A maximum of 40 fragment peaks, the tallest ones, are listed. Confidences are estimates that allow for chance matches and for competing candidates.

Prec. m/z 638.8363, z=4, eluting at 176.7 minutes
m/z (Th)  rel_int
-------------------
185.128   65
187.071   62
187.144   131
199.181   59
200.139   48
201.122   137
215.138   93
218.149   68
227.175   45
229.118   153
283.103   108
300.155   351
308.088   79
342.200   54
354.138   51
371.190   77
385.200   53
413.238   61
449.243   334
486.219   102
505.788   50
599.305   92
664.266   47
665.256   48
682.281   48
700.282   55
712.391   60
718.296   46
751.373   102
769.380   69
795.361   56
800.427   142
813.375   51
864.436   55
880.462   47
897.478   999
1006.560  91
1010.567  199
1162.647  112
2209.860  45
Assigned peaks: {"y7": 800.427, "y8": 897.478, "y8²⁺": 449.243, "y9": 1010.567, "y9²⁺": 505.788, "b2": 187.071, "b8": 718.296, "y5-NH3": 599.305, "y8-NH3": 880.462, "b3-H2O": 283.103, "b4-H2O": 354.138, "b8-H2O": 700.282, "b9-H2O": 813.375, "AL internal": 185.128, "TL-CO internal": 187.144, "LL-CO internal": 199.181, "LD-CO internal": 201.122, "TL internal": 215.138, "LL internal": 227.175, "LD internal": 229.118, "LDA internal": 300.155, "LLD internal": 342.200, "ALDA internal": 371.190, "LLDA internal": 413.238}
Call: EGNASGTTLLDALDAILPPSRPTDK
Confidence in the match: 60%
Other possibilities: something unlisted 40%

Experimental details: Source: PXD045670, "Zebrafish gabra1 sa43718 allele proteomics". The sample originates from Danio rerio. Recorded for this sample: material: whole brain homogenate. Cleaved with trypsin. Instrument of acquisition: Q Exactive.